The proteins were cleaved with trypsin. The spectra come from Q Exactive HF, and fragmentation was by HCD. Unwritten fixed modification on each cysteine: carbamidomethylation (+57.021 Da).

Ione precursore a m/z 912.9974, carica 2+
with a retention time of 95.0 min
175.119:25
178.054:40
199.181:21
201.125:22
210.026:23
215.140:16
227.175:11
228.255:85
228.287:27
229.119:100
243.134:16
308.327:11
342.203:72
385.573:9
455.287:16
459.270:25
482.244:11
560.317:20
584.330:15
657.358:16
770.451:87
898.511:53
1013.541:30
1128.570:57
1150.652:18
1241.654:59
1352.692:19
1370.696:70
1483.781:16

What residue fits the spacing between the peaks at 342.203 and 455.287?
The residue matching the gap of 113.084 is leucine or isoleucine (L/I), residue mass 113.084.

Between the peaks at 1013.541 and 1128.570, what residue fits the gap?
gap=115.029; residue=aspartate (D); residue mass=115.027

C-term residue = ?
Arginine (R)

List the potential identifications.
1. VELIELDDQPLTANVR (confidence 0.90)

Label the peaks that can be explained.
- y1+, 175.119
- int. LI-CO, 199.181
- a2+, 201.125
- int. LT, 215.140
- int. LI, 227.175
- b2+, 229.119
- int. EL, 243.134
- b3+, 342.203
- b4+, 455.287
- y4+, 459.270
- y5+, 560.317
- b5+, 584.330
- y7+, 770.451
- y8+, 898.511
- y9+, 1013.541
- y10+, 1128.570
- y11+, 1241.654
- y12-H2O+, 1352.692
- y12+, 1370.696
- y13+, 1483.781

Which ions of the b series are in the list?
b2, b3, b4 and b5.